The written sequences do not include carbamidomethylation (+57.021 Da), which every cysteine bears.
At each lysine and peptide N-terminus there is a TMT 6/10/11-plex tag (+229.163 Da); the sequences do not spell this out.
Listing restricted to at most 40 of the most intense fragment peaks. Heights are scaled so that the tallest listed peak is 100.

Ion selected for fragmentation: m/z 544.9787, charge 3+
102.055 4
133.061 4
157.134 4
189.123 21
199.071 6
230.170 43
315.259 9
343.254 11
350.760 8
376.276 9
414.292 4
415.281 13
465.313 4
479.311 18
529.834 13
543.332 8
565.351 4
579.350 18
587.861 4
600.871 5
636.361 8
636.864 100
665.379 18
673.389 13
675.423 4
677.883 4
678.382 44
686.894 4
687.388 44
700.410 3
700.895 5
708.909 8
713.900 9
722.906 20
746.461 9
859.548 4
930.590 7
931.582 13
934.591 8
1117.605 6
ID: LKEQEADTALG - 99%
Formula: C65[13C]8H123N15[15N]2O24 | Mass error: +0.4 ppm | Cleavages seen: 8 of 10 | Protein match: Lipocalin/cytosolic fatty-acid binding domain-containing protein (A0A8C0NNL4) | Residues: 309-319 | Taxon: Canis lupus | Neutral mass: 1631.914 Da | Residues the ladder does not order: E5-A6, L10-G11
Peak identities: 189.123 y2 +LG | 343.254 b1 +L | 350.760 b2++ +K | 415.281 b3++ +E | 479.311 b4++ +Q | 579.350 b6++ +EA | 636.864 b7++ +D | 687.388 b8++ +T | 722.906 b9++ +A | 678.382 b8-H2O++ | 713.900 b9-H2O++ | 315.259 a1 | 102.055 imm E | 230.170 intact tag

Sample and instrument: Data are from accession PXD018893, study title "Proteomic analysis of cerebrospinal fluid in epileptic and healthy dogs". Sample origin: Canis lupus familiaris. Enzymatic digestion was performed using trypsin. The measurements were made on Q Exactive Plus.